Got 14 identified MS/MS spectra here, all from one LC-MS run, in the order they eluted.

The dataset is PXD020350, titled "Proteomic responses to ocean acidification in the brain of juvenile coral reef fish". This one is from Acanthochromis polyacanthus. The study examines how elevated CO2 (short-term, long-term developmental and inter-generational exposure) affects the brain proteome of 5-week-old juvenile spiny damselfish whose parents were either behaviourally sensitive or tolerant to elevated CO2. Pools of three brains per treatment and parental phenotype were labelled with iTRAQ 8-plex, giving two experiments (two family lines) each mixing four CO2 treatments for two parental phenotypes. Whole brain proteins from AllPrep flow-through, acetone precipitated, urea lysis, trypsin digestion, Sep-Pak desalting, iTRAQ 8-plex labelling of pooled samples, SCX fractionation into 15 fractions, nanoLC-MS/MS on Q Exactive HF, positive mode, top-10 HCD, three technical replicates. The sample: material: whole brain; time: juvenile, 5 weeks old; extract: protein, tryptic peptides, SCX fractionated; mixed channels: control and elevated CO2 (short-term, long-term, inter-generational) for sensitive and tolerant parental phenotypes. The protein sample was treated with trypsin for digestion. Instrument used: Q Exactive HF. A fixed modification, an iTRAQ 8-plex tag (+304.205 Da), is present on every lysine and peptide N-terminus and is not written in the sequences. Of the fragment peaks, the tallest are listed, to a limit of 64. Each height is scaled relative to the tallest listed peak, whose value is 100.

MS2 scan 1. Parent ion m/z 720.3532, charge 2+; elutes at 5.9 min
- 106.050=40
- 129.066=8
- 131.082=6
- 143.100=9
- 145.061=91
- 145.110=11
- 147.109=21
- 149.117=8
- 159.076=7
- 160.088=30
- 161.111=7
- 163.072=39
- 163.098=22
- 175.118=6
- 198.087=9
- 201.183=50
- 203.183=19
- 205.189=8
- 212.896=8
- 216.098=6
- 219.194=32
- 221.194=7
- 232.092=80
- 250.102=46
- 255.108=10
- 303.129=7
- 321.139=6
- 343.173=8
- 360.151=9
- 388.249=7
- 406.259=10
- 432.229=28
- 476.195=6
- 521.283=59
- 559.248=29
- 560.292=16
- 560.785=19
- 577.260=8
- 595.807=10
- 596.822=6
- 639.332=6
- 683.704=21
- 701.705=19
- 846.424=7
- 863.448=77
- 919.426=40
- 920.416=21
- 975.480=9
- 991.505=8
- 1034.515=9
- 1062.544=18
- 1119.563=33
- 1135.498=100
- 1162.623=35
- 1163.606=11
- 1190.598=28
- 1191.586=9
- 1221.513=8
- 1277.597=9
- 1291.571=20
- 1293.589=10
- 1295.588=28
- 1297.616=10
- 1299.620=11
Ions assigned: y1+ at 106.050, internal AG at 129.066, internal AS-CO at 131.082, y2-H2O+ at 145.061, internal AS at 159.076, y2+ at 163.072, internal GAS-H2O at 198.087, internal GAS at 216.098, y3-H2O+ at 232.092, y3+ at 250.102, y4-H2O+ at 303.129, y4+ at 321.139, internal DRA at 343.173, y5-H2O+ at 360.151, b1+ at 406.259, b2+ at 521.283, y7-H2O+ at 559.248, b8++ at 560.292, y7+ at 577.260, b9++ at 595.807, b10++ at 639.332, b5-NH3+ at 846.424, b5+ at 863.448, y10+ at 919.426, b6+ at 991.505, b7+ at 1062.544, b8+ at 1119.563, b9+ at 1190.598
Leading candidate: TDRADQAGASGS
Confidence: 0.99
Modified residues: only the fixed ones
Monoisotopic mass: 1438.6955 Da
Mass error: -2.5 ppm
Measured neutral mass: 1438.692 Da

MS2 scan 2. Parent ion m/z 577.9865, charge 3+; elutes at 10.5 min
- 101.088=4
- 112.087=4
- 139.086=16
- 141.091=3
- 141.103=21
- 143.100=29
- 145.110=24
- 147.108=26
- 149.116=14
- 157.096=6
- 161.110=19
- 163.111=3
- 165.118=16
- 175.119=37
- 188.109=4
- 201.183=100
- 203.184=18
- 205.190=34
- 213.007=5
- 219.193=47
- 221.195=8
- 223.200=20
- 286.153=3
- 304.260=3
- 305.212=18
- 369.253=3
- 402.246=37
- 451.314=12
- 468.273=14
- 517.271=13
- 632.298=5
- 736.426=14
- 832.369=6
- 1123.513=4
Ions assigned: imm. R-NH3 at 112.087, y1+ at 175.119, y2-NH3+ at 286.153, tag ion at 305.212, y3+ at 402.246, b1+ at 468.273, y4+ at 517.271, y5+ at 632.298, y7+ at 832.369
Leading candidate: YKAEDDVQR
Confidence: 0.99
Modified residues: only the fixed ones
Monoisotopic mass: 1730.9413 Da
Mass error: -2.1 ppm
Measured neutral mass: 1730.938 Da

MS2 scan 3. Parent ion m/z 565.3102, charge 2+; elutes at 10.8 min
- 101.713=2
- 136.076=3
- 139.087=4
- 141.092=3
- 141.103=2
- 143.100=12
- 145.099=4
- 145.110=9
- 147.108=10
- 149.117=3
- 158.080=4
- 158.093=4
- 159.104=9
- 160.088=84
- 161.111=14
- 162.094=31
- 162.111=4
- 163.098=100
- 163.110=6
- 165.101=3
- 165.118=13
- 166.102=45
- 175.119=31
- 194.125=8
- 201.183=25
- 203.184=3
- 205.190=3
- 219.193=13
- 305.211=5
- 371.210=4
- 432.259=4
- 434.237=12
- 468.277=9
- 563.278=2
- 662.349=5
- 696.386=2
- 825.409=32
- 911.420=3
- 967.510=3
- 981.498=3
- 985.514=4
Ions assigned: imm. Y at 136.076, y1-NH3+ at 158.093, y1+ at 175.119, tag ion at 305.211, y4+ at 434.237, b1+ at 468.277, y5+ at 563.278, y6+ at 662.349, b3+ at 696.386
Leading candidate: YVETSAR
Confidence: 0.90
Modified residues: only the fixed ones
Monoisotopic mass: 1128.6082 Da
Mass error: -2.1 ppm
Measured neutral mass: 1128.606 Da

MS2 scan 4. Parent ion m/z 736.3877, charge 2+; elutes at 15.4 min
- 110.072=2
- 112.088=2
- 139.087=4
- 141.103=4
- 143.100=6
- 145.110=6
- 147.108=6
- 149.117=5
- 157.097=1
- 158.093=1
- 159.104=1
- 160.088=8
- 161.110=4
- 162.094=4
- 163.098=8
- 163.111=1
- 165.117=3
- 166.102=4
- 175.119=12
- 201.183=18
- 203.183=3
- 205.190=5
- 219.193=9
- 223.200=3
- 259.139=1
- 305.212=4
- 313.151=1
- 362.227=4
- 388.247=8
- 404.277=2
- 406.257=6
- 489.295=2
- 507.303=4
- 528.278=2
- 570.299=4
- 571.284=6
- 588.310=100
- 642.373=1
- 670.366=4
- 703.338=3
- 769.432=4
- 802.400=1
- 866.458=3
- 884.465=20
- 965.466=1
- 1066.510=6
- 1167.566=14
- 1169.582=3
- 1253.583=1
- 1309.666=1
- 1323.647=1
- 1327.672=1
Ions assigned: imm. R-NH3 at 112.088, y1-NH3+ at 158.093, y1+ at 175.119, y2-NH3+ at 259.139, tag ion at 305.212, internal PAGS at 313.151, b1+ at 406.257, b2-H2O+ at 489.295, b2+ at 507.303, y6-H2O+ at 570.299, y6-NH3+ at 571.284, y6+ at 588.310, a3+ at 642.373, b3+ at 670.366, y7+ at 703.338, b4+ at 769.432, y8+ at 802.400, b5-H2O+ at 866.458, b5+ at 884.465, y9+ at 965.466, y10+ at 1066.510
Leading candidate: TTYVDPAGSTR
Confidence: 0.99
Modified residues: only the fixed ones
Monoisotopic mass: 1470.7621 Da
Mass error: -0.9 ppm
Measured neutral mass: 1470.761 Da

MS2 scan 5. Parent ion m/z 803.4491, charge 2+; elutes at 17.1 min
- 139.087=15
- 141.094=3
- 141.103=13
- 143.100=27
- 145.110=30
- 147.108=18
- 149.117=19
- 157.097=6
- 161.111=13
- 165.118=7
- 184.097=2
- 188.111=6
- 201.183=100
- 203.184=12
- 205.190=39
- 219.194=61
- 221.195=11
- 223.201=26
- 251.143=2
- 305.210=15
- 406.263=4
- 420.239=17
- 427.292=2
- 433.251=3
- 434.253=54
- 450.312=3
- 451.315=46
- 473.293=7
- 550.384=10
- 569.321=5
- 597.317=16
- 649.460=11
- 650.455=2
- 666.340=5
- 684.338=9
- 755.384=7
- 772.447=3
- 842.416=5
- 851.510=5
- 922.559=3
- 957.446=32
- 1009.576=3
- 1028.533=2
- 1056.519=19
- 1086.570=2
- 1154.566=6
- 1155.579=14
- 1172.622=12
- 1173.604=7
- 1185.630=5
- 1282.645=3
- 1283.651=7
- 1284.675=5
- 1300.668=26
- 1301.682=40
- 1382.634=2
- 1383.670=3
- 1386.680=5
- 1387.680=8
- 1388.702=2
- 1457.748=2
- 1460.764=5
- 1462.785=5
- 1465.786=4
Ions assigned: tag ion at 305.210, a1+ at 406.263, b1+ at 434.253, y1+ at 451.315, y2+ at 550.384, a2+ at 569.321, b2+ at 597.317, y3+ at 649.460, b3-H2O+ at 666.340, b4+ at 755.384, b5+ at 842.416, y5+ at 851.510, y6+ at 922.559, b6+ at 957.446, y7+ at 1009.576, b7+ at 1056.519, b8+ at 1155.579
Leading candidate: EYSASDVVK
Confidence: 0.99
Modified residues: only the fixed ones
Monoisotopic mass: 1604.8871 Da
Mass error: -2.2 ppm
Measured neutral mass: 1604.884 Da

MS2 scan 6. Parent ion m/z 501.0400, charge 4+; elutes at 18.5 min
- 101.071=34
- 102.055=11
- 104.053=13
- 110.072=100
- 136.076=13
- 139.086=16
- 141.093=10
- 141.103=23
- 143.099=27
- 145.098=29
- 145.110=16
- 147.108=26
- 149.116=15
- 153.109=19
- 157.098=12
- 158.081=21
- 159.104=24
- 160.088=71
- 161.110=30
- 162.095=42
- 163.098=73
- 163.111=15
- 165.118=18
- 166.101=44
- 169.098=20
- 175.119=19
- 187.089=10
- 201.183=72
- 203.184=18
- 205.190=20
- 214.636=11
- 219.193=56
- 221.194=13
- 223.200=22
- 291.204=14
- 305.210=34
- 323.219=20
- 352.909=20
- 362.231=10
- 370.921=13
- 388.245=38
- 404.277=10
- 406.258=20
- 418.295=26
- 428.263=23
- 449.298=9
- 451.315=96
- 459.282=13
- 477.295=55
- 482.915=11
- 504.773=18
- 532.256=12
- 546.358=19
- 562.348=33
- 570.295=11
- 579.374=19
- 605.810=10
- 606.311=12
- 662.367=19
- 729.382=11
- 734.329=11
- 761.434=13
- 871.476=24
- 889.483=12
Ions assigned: imm. Q at 101.071, imm. E at 102.055, imm. M at 104.053, imm. H at 110.072, tag ion at 305.210, b1+ at 406.258, a2+ at 449.298, y1+ at 451.315, b2-H2O+ at 459.282, b2+ at 477.295, b7++ at 504.773, y2-NH3+ at 562.348, b8++ at 570.295, y2+ at 579.374, b9++ at 605.810, b9++ isotope at 606.311, b6+ at 871.476
Leading candidate: TAPPAEHMAVLQK
Confidence: 0.99
Modified residues: only the fixed ones
Monoisotopic mass: 2000.1338 Da
Mass error: -1.5 ppm
Measured neutral mass: 2000.131 Da

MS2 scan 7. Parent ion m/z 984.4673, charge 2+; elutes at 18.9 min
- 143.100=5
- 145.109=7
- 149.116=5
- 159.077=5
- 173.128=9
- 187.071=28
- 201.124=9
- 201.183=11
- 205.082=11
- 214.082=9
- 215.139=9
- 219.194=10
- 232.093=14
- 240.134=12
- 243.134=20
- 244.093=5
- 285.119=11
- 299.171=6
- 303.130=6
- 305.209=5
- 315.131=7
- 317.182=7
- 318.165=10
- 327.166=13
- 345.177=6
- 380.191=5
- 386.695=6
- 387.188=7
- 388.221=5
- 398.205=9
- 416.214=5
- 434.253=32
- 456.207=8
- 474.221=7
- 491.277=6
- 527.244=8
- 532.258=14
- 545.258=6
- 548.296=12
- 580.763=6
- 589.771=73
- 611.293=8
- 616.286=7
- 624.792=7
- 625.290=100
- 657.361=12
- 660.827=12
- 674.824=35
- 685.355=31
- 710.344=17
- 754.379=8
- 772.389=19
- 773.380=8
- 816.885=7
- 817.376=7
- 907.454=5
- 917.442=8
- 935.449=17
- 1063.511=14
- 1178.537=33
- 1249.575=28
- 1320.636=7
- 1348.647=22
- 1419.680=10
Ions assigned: internal AS at 159.077, internal SL-CO at 173.128, y2-H2O+ at 187.071, internal SL at 201.124, y2+ at 205.082, internal SGS-H2O at 214.082, internal LE-CO at 215.139, internal SGS at 232.093, internal LE at 243.134, internal QD at 244.093, internal ASGS at 303.130, internal QDA at 315.131, y3+ at 318.165, internal SGSL at 345.177, y4-H2O+ at 387.188, b1+ at 434.253, b2+ at 491.277, b3+ at 548.296, b8-H2O++ at 580.763, b8++ at 589.771, b9-H2O++ at 616.286, b9++ at 625.290, a4+ at 657.361, b10++ at 674.824, b4+ at 685.355, b11++ at 710.344, b5-H2O+ at 754.379, b5+ at 772.389, b14-H2O++ at 816.885, b14-NH3++ at 817.376, a6+ at 907.454, b6-H2O+ at 917.442, b6+ at 935.449, b7+ at 1063.511, b8+ at 1178.537, b9+ at 1249.575, b10+ at 1348.647, b11+ at 1419.680
Leading candidate: EGGHSYQDAVASGSLEG
Confidence: 0.99
Modified residues: only the fixed ones
Monoisotopic mass: 1966.9175 Da
Mass error: +1.3 ppm
Measured neutral mass: 1966.920 Da

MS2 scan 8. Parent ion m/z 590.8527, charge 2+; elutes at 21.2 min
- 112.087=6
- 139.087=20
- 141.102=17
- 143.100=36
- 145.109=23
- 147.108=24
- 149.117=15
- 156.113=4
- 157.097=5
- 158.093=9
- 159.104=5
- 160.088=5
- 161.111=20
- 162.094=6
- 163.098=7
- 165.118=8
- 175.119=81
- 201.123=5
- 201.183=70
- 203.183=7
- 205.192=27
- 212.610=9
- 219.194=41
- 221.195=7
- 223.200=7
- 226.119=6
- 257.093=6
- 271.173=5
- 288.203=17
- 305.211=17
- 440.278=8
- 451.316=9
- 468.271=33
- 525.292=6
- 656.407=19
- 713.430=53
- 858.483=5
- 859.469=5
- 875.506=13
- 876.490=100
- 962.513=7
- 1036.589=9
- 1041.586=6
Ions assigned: imm. R-NH3 at 112.087, y1-NH3+ at 158.093, y1+ at 175.119, internal GPA at 226.119, y2-NH3+ at 271.173, y2+ at 288.203, tag ion at 305.211, a1+ at 440.278, b1+ at 468.271, b2+ at 525.292, y6+ at 656.407, y7+ at 713.430
Leading candidate: YGPALSIR
Confidence: 0.90
Modified residues: only the fixed ones
Monoisotopic mass: 1179.6919 Da
Mass error: -0.9 ppm
Measured neutral mass: 1179.691 Da

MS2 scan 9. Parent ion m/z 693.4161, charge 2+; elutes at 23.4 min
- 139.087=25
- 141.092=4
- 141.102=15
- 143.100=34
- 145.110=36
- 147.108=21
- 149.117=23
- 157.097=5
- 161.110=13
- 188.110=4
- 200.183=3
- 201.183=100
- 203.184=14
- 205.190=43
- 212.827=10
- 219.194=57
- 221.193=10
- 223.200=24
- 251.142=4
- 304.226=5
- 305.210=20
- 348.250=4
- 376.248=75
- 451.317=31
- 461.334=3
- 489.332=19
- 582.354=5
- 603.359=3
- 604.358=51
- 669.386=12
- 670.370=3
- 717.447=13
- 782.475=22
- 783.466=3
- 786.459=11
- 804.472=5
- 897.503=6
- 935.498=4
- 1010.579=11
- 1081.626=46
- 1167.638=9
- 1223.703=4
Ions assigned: tag ion at 305.210, a1+ at 348.250, b1+ at 376.248, y1+ at 451.317, a2+ at 461.334, b2+ at 489.332, y2+ at 582.354, b3+ at 604.358, y3+ at 669.386, b4+ at 717.447, y4+ at 782.475, b5-H2O+ at 786.459, b5+ at 804.472, y5+ at 897.503, y6+ at 1010.579
Leading candidate: ALDLSMK
Confidence: 0.99
Modified residues: only the fixed ones
Monoisotopic mass: 1384.8209 Da
Mass error: -2.4 ppm
Measured neutral mass: 1384.818 Da

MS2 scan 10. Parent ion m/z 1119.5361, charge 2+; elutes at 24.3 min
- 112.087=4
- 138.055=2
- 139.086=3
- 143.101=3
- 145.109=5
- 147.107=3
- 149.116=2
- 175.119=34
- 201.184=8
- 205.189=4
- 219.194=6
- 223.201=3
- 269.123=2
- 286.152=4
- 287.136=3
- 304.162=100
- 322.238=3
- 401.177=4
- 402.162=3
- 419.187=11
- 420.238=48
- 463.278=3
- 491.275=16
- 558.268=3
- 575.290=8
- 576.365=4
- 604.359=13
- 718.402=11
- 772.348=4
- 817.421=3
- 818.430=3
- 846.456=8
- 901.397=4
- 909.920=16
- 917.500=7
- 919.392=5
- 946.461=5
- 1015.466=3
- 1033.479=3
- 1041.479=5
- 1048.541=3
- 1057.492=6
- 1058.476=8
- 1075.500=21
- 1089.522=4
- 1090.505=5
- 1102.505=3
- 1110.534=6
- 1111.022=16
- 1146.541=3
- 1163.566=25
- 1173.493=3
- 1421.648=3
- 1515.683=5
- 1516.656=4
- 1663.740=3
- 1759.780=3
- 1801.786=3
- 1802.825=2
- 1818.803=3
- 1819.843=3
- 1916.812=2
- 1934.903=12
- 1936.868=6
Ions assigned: imm. R-NH3 at 112.087, y1+ at 175.119, y2-H2O+ at 286.152, y2-NH3+ at 287.136, y2+ at 304.162, y3-H2O+ at 401.177, y3-NH3+ at 402.162, y3+ at 419.187, b1+ at 420.238, a2+ at 463.278, b2+ at 491.275, y4-NH3+ at 558.268, y4+ at 575.290, a3+ at 576.365, b3+ at 604.359, b4+ at 718.402, y6+ at 817.421, b5+ at 846.456, y15-NH3++ at 901.397, y15++ at 909.920, b6+ at 917.500, y7+ at 946.461, b7+ at 1048.541, y8-H2O+ at 1057.492, y8-NH3+ at 1058.476, y8+ at 1075.500, precursor-H2O++ at 1110.534, precursor-NH3++ at 1111.022, b8-NH3+ at 1146.541, b8+ at 1163.566, y9-NH3+ at 1173.493, b10+ at 1421.648, y15-NH3+ at 1801.786, y15+ at 1818.803, b14+ at 1934.903
Leading candidate: DALNQAMDEELERDER
Confidence: 0.99
Modified residues: only the fixed ones
Monoisotopic mass: 2237.0537 Da
Mass error: +1.8 ppm
Measured neutral mass: 2237.058 Da

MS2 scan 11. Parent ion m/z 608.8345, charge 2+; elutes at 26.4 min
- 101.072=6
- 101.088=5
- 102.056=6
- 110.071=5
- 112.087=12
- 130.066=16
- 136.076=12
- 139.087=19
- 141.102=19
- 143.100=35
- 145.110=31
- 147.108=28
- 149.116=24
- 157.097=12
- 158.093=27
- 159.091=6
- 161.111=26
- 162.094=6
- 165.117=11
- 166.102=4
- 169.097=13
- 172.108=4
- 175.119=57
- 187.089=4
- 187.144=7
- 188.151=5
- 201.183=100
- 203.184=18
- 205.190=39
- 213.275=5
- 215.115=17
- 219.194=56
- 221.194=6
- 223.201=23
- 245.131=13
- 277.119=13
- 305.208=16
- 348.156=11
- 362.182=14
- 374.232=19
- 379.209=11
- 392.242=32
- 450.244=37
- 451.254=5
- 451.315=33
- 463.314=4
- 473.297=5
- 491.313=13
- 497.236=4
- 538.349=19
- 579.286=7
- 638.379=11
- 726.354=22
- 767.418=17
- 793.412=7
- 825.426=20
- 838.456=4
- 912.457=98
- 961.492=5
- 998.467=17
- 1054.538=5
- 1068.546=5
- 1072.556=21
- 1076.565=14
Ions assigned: imm. E at 102.056, imm. R-NH3 at 112.087, y1-NH3+ at 158.093, y1+ at 175.119, y2-NH3+ at 215.115, internal FEA at 348.156, y3-NH3+ at 362.182, y3+ at 379.209, b1+ at 392.242, y4+ at 450.244, a2+ at 463.314, b2-H2O+ at 473.297, b2+ at 491.313, y5+ at 579.286, b3+ at 638.379, y6+ at 726.354, b4+ at 767.418, y7+ at 825.426, b5+ at 838.456
Leading candidate: SVFEAFGR
Confidence: 0.99
Modified residues: only the fixed ones
Monoisotopic mass: 1215.6555 Da
Mass error: -0.8 ppm
Measured neutral mass: 1215.654 Da

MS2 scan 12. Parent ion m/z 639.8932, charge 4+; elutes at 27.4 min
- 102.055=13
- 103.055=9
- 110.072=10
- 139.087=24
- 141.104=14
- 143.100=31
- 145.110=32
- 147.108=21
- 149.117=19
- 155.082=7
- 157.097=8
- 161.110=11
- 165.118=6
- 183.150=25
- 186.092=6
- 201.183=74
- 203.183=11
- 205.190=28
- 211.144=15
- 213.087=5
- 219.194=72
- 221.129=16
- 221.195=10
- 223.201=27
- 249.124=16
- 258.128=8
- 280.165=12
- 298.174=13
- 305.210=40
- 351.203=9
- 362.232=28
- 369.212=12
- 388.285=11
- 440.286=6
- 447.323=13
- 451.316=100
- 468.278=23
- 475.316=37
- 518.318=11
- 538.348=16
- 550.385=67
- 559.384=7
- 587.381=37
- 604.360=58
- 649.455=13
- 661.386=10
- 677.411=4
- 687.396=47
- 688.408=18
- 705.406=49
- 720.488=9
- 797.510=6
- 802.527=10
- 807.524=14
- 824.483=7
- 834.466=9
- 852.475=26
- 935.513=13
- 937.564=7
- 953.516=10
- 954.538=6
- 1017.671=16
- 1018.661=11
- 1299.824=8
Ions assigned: imm. E at 102.055, internal PLS-H2O at 280.165, internal PLS at 298.174, tag ion at 305.210, b1+ at 362.232, internal PLSA at 369.212, a2+ at 447.323, y1+ at 451.316, internal PLSAV at 468.278, b2+ at 475.316, y2+ at 550.385, internal PGK at 587.381, b3+ at 604.360, y3+ at 649.455, a4+ at 677.411, b4-H2O+ at 687.396, b4+ at 705.406, y4+ at 720.488, y10++ at 802.527, y5+ at 807.524, a5+ at 824.483, b5-H2O+ at 834.466, b5+ at 852.475, b6-H2O+ at 935.513, b6+ at 953.516, b13++ at 954.538, y7+ at 1017.671
Leading candidate: GLETFTPGKPLSAVVK
Confidence: 0.99
Modified residues: only the fixed ones
Monoisotopic mass: 2555.5455 Da
Mass error: -0.7 ppm
Measured neutral mass: 2555.544 Da

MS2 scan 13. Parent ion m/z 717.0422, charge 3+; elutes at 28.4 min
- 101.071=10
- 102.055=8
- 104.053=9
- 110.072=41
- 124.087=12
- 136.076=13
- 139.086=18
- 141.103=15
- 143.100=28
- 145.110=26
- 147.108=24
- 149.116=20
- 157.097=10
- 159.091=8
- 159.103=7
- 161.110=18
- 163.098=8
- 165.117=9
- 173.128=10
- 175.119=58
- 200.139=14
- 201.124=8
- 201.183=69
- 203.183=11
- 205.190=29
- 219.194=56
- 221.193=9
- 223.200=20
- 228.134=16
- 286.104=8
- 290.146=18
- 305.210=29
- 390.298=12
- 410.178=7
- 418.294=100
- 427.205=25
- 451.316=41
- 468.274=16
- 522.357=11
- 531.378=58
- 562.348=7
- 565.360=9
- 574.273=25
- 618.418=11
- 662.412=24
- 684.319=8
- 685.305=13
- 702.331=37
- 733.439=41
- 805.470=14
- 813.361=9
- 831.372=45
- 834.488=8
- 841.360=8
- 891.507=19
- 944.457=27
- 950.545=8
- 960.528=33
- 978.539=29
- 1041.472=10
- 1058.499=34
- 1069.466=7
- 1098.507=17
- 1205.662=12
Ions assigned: imm. Q at 101.071, imm. E at 102.055, imm. H at 110.072, internal IS-CO at 173.128, y1+ at 175.119, internal LN-CO at 200.139, internal IS at 201.124, internal LN at 228.134, y2+ at 290.146, tag ion at 305.210, a1+ at 390.298, y3-NH3+ at 410.178, b1+ at 418.294, y3+ at 427.205, b2+ at 531.378, y4+ at 574.273, b3+ at 618.418, y5-H2O+ at 684.319, y5-NH3+ at 685.305, y5+ at 702.331, b4+ at 733.439, y6-H2O+ at 813.361, y6+ at 831.372, b5+ at 834.488, b6+ at 891.507, y7+ at 944.457, a7+ at 950.545, b7-H2O+ at 960.528, b7+ at 978.539, y8-NH3+ at 1041.472, y8+ at 1058.499, b9+ at 1205.662
Leading candidate: LISDTGSLNLEQFHDR
Confidence: 0.99
Modified residues: only the fixed ones
Monoisotopic mass: 2148.1118 Da
Mass error: -3.3 ppm
Measured neutral mass: 2148.105 Da

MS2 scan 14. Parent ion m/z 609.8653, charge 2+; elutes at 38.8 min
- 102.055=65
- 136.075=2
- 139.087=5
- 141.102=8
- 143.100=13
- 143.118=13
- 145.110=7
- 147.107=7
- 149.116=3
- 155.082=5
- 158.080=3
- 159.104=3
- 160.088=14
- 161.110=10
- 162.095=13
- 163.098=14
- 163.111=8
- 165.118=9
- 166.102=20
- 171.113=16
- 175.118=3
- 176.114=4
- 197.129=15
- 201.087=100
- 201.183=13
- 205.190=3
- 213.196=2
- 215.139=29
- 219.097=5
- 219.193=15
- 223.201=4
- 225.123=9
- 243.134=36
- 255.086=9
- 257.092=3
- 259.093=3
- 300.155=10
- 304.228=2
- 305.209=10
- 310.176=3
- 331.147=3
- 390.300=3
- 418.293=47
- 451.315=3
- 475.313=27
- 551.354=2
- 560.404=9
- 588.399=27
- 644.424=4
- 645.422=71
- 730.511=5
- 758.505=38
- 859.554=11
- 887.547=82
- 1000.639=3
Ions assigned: imm. E at 102.055, internal GL-CO at 143.118, internal GL at 171.113, y2-H2O+ at 201.087, internal LE-CO at 215.139, y2+ at 219.097, internal LE-H2O at 225.123, internal LE at 243.134, internal GLE at 300.155, tag ion at 305.209, a1+ at 390.300, b1+ at 418.293, b2+ at 475.313, a3+ at 560.404, b3+ at 588.399, b4+ at 645.422, a5+ at 730.511, b5+ at 758.505, a6+ at 859.554, b6+ at 887.547, b7+ at 1000.639
Leading candidate: LGLGLELEA
Confidence: 0.99
Modified residues: only the fixed ones
Monoisotopic mass: 1217.7174 Da
Mass error: -1.1 ppm
Measured neutral mass: 1217.716 Da